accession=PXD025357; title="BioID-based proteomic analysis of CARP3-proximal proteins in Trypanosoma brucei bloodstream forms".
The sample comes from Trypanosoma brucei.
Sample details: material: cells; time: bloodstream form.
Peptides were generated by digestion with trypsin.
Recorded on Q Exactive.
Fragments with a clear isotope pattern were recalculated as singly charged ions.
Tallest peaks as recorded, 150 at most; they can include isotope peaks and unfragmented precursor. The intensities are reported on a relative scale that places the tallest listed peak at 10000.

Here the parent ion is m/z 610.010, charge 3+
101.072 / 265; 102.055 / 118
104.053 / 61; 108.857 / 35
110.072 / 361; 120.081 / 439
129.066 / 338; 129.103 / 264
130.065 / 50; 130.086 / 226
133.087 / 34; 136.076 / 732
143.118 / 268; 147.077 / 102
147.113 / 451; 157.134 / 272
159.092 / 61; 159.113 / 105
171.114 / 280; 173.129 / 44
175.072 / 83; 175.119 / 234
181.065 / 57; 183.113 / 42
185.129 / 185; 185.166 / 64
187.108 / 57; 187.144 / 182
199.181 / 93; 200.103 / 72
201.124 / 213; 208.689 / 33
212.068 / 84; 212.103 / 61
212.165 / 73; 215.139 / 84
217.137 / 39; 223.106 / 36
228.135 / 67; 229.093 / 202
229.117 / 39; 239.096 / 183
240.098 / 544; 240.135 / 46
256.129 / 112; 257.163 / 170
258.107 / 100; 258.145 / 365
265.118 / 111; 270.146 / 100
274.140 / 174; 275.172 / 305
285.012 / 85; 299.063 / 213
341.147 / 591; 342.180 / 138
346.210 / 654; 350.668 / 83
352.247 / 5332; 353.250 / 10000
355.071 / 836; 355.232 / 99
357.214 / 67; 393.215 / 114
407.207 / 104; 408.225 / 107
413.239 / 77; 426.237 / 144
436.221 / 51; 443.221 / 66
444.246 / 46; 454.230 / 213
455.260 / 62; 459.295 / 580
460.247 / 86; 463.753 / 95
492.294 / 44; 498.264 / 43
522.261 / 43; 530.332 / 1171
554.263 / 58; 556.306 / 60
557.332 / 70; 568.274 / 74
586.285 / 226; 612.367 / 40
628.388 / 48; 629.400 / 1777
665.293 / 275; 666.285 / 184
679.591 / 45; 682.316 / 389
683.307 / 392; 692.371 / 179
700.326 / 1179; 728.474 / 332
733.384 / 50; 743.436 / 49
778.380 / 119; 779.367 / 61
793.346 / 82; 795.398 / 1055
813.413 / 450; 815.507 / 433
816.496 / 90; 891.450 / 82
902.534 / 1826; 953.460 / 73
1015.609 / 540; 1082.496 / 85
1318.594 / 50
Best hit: EQTLNNLLSSVVALAQK
Confidence in the match: confident
Mods: none
Share of listed intensity explained: 38%
Cleavages seen: 13 of 16
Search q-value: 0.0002
Protein: Ubiquitin-like 1-activating enzyme E1A (Tb09.211.3610, Q38DE8)
Species: Trypanosoma brucei
Observed mass: 1827.008 Da
Order not shown by the fragments: E1-Q2, T3-N5
Fragment ions: imm(Q) = 101.072; a1+ = 102.055; y1-H2O+ = 129.103; y1-NH3+ = 130.086; y1+ = 147.113; b2-H2O+ = 240.098; int SSV-H2O = 256.129; y2-H2O+ = 257.163; b2+ = 258.107; y2-NH3+ = 258.145; int SSV = 274.140; y2+ = 275.172; b3-H2O+ = 341.147; int LNN = 342.180; y3+ = 346.210; int VALA = 355.232; int SVVA = 357.214; b4-H2O+ = 454.230; int LNNL = 455.260; y4+ = 459.295; y5+ = 530.332; b5-H2O+ = 568.274; b5+ = 586.285; y6-NH3+ = 612.367; y6+ = 629.400; b6-H2O+ = 682.316; b6-NH3+ = 683.307; b6+ = 700.326; y7+ = 728.474; b7-H2O+ = 795.398; b7+ = 813.413; y8+ = 815.507; y9+ = 902.534; y10+ = 1015.609